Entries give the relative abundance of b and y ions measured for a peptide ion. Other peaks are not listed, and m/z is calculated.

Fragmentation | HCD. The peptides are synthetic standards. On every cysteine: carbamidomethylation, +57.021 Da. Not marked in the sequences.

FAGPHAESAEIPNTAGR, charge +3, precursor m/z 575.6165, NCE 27
175.1190=0.7 (y1)
219.1128=1.3 (b2)
232.1404=1.1 (y2)
291.1452=0.3 (b6^2)
303.1775=2.1 (y3)
308.1641=57.2 (y6^2)
364.7061=4.2 (y7^2)
399.1825=0.5 (b8^2)
404.2252=6.2 (y4)
434.7010=1.6 (b9^2)
499.2223=8.3 (b10^2)
510.2459=1.1 (b5)
518.2681=11.3 (y5)
555.7643=1.1 (b11^2)
581.2831=2.0 (b6)
608.3018=0.3 (y12^2)
615.3209=100.0 (y6)
710.3256=3.2 (b7)
711.8361=0.3 (b14^2)
728.4050=3.5 (y7)
753.8684=1.0 (y15^2)
789.3870=0.5 (y16^2)
797.3577=2.8 (b8)
857.4476=1.7 (y8)
868.3948=8.5 (b9)
997.4374=61.9 (b10)
1110.5215=19.6 (b11)

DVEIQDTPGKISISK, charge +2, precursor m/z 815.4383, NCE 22
147.1128=9.1 (y1)
215.1026=27.9 (b2)
234.1448=40.1 (y2)
344.1452=100.0 (b3)
347.2289=10.0 (y3)
434.2609=32.5 (y4)
457.2293=45.6 (b4)
547.3450=17.6 (y5)
585.2878=11.1 (b5)
587.3273=19.1 (y11^2)
642.3275=3.5 (b12^2)
643.8694=79.2 (y12^2)
700.3148=18.5 (b6)
708.3907=66.7 (y13^2)
757.9249=27.7 (y14^2)
801.3625=34.6 (b7)
829.5142=81.9 (y8)
930.5618=42.7 (y9)
1045.5887=57.5 (y10)
1083.5317=4.1 (b10)
1173.6473=70.5 (y11)
1196.6157=14.8 (b11)
1283.6478=6.6 (b12)
1286.7314=10.8 (y12)
1396.7318=21.5 (b13)
1415.7740=7.9 (y13)
1483.7639=6.8 (b14)

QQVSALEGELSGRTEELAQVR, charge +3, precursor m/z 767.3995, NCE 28
175.1190=9.0 (y1)
257.1244=14.7 (b2)
356.1928=6.2 (b3)
473.2831=1.8 (y4)
579.8149=6.2 (y10^2)
623.3309=11.8 (y11^2)
679.8730=14.5 (y12^2)
715.4097=2.4 (y6)
744.3943=9.3 (y13^2)
756.3887=6.9 (b7)
772.9050=56.4 (y14^2)
837.4263=74.2 (y15^2)
844.4523=6.9 (y7)
893.9683=66.5 (y16^2)
929.4869=49.7 (y17^2)
973.0029=100.0 (y18^2)
1022.5371=60.1 (y19^2)
1086.5664=2.8 (y20^2)

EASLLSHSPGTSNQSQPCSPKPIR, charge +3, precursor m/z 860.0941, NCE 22
175.1190=8.9 (y1)
288.1190=5.8 (b3)
349.2214=2.4 (y6^2)
385.2558=22.2 (y3)
401.2031=12.0 (b4)
477.7631=60.2 (y8^2)
514.2871=16.4 (b5)
541.7924=9.7 (y9^2)
585.3084=4.7 (y10^2)
601.3192=7.0 (b6)
610.4035=12.0 (y5)
641.3071=4.3 (b13^2)
705.3364=21.9 (b14^2)
706.3592=9.3 (y12^2)
738.3781=12.8 (b7)
748.8524=18.4 (b15^2)
749.8752=7.9 (y13^2)
812.8817=13.8 (b16^2)
825.4101=30.9 (b8)
861.4081=100.0 (b17^2)
877.4362=60.3 (y16^2)
920.9521=37.8 (y17^2)
954.5189=84.1 (y8)
989.4816=27.1 (y18^2)
1032.9976=47.9 (y19^2)
1082.5775=7.9 (y9)
1089.5397=15.6 (y20^2)
1169.6095=9.1 (y10)
1624.7561=9.9 (b16)

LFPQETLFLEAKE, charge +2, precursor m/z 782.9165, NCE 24
148.0604=0.4 (y1)
261.1598=4.9 (b2)
276.1554=1.7 (y2)
347.1925=2.5 (y3)
358.2125=0.1 (b3)
476.2351=1.6 (y4)
486.2711=0.2 (b4)
589.3192=1.4 (y5)
604.3139=0.5 (y10^2)
615.3137=0.4 (b5)
652.8403=100.0 (y11^2)
716.3614=1.2 (b6)
726.3745=3.7 (y12^2)
736.3876=2.0 (y6)
829.4454=0.9 (b7)
849.4716=0.9 (y7)
950.5193=1.9 (y8)
976.5139=0.3 (b8)
1079.5619=3.1 (y9)
1089.5979=0.4 (b9)
1207.6205=1.3 (y10)
1218.6405=0.3 (b10)
1289.6776=0.3 (b11)
1304.6732=10.4 (y11)
1451.7417=0.1 (y12)

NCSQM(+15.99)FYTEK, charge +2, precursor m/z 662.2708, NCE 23
147.1128=8.5 (y1)
275.0808=64.7 (b2)
276.1554=9.6 (y2)
362.1129=7.0 (b3)
377.2031=30.5 (y3)
481.7180=1.9 (y7^2)
490.1714=4.7 (b4)
525.2341=4.0 (y8^2)
540.2664=17.2 (y4)
605.2494=43.3 (y9^2)
637.2068=6.2 (b5)
687.3348=20.3 (y5)
784.2753=4.4 (b6)
834.3702=18.7 (y6)
947.3386=6.8 (b7)
962.4288=22.2 (y7)
1048.3862=2.3 (b8)
1049.4608=100.0 (y8)
1177.4288=2.5 (b9)
1209.4915=1.4 (y9)

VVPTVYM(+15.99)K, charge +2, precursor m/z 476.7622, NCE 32
147.1128=4.3 (y1)
199.1441=23.8 (b2)
294.1482=12.9 (y2)
377.6938=100.0 (y6^2)
457.2115=23.1 (y3)
556.2800=24.0 (y4)
657.3276=34.7 (y5)
754.3804=54.4 (y6)